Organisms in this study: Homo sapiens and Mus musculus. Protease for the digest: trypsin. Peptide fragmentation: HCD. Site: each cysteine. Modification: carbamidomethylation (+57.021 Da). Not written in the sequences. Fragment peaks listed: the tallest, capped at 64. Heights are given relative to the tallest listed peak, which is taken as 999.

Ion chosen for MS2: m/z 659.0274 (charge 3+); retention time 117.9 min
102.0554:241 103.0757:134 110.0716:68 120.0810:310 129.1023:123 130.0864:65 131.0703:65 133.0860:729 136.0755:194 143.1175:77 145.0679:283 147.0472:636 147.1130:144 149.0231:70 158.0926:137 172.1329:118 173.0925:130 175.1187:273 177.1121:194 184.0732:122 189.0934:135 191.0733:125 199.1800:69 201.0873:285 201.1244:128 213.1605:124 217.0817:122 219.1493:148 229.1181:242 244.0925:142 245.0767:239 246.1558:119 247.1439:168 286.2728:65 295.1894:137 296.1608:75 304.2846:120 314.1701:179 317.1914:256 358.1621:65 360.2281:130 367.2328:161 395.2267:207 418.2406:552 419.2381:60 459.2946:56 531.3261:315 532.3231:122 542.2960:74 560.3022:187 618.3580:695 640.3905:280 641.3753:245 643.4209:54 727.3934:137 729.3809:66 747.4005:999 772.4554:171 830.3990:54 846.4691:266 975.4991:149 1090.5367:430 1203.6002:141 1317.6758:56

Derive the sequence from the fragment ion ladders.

The uncharged mass of the precursor at m/z 659.0274 (3+) is 1974.060 Da.

The y series goes from the C-terminus, and its starting value is water plus a proton (19.018):
y1 175.1187: +156.1009 = R
y2 246.1558: +71.0371 = A
y3 317.1914: +71.0356 = A
y4 418.2406: +101.0492 = T
y5 531.3261: +113.0855 = L/I
y6 618.3580: +87.0319 = S
y7 747.4005: +129.0425 = E
y8 846.4691: +99.0686 = V
y9 975.4991: +129.0300 = E
y10 1090.5367: +115.0376 = D
Whole peptide (MH+) minus the last y ion: 884.53 = an open gap

b ions read from the N-terminal end; the starting point is a proton (1.007):
b2 201.0873: +200.0800 = a gap (could be A + E, in either order)
b3 314.1701: +113.0828 = L/I
b5 560.3022: +246.1321 = a gap (could be F + V, in either order)
b7 772.4554: +212.1532 = a gap (could be L/I + V, in either order)

From b 772.4554, y 1090.5367 and the neutral mass: 113.08 = L/I

Together the steps give [200.0800]L[246.1321][212.1532]LDEVESLTAAR, with each open stretch written as its mass. L stands for leucine or isoleucine, which have the same mass.

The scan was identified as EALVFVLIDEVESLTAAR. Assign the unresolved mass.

200.0800 Da is EA, whose residues add up to 200.080.
246.1321 Da is VF, whose residues add up to 246.137.
212.1532 Da is VL, whose residues add up to 212.152.
Calculated mass 1974.067 Da; observed 1974.060 Da.

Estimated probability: 99%
Identified fragments: 747.40 is y7 | 618.36 is y6 | 418.24 is y4 | 1090.54 is y10 | 531.33 is y5 | 120.08 is imm. F | 201.09 is b2 | 175.12 is y1 | 846.47 is y8 | 317.19 is y3 | 641.38 is b6-H2O | 229.12 is ID internal | 102.06 is a1 | 245.08 is DE internal | 395.23 is b4-H2O | 560.30 is b5 | 314.17 is b3 | 772.46 is b7 | 247.14 is VF internal | 975.50 is y9 | 219.15 is VF-CO internal | 1203.60 is y11 | 158.09 is y1-NH3 | 173.09 is a2 | 360.23 is LVF internal | 201.12 is SL internal | 213.16 is LV internal | 217.08 is ES internal | 246.16 is y2 | 296.16 is b3-H2O | 542.30 is b5-H2O | 729.38 is y7-H2O | 358.16 is IDE internal | 459.29 is LVFV internal